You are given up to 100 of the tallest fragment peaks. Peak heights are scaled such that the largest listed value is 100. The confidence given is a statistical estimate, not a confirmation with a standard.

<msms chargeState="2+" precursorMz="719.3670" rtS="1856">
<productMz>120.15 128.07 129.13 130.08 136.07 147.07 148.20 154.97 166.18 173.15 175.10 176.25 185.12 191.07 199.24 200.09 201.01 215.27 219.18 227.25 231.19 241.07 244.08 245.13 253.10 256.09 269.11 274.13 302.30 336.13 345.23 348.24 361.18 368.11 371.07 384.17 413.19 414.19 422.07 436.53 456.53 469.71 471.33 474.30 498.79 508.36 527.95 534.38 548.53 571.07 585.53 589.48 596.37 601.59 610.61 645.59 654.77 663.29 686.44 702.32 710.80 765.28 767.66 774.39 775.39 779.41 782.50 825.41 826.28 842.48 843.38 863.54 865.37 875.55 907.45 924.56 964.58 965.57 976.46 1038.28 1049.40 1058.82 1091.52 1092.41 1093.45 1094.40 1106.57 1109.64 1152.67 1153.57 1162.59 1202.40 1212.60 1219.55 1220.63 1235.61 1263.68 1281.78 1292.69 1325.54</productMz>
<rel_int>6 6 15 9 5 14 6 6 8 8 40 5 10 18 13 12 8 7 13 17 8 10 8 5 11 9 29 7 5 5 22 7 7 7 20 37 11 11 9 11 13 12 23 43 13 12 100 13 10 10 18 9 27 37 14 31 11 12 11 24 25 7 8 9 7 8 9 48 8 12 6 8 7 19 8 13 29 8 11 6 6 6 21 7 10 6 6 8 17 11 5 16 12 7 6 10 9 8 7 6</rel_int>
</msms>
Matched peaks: {"y(9)^2": 527.95, "y(7)-NH3": 825.41, "y(4)": 474.30, "y(1)": 175.10, "b(3)": 384.17, "b(8)": 964.58, "b(2)": 269.11, "b(5)": 596.37, "y(8)^2": 471.33, "y(3)": 345.23, "y(10)^2": 585.53, "y(10)-NH3": 1152.67, "y(8)-NH3": 924.56, "y(7)": 842.48, "y(10)-NH3 13C": 1153.57, "a(11)": 1235.61, "a(2)": 241.07, "b(9)": 1093.45, "b(11)": 1263.68, "y(7)-NH3 13C": 826.28, "b(8) 13C": 965.57, "b(9) 13C": 1094.40, "y(7) 13C": 843.38}
Candidate peptides: {"MHDIVPRDELGR": "99%"}
Chemical formula: C60H100N20O19S | Calculated mass: 1436.7194 Da | Matched intensity: 40% | Cleavages seen: 7 of 11 | Protein match: Fatty acid synthase (MSMEI_4637, I7GCU8) | Protein positions: 1484-1495 | Measured neutral mass: 1436.719 Da

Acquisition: Sampled organism(s): Mycolicibacterium smegmatis. The sample: material: whole cells; medium: Middlebrook 7H9; time: mid-exponential phase (OD600 0.8); genotype: nagA deletion mutant. The peptides result from digestion with trypsin. Spectrometer: Orbitrap Fusion. Fragment m/z values are accurate only to about 0.5.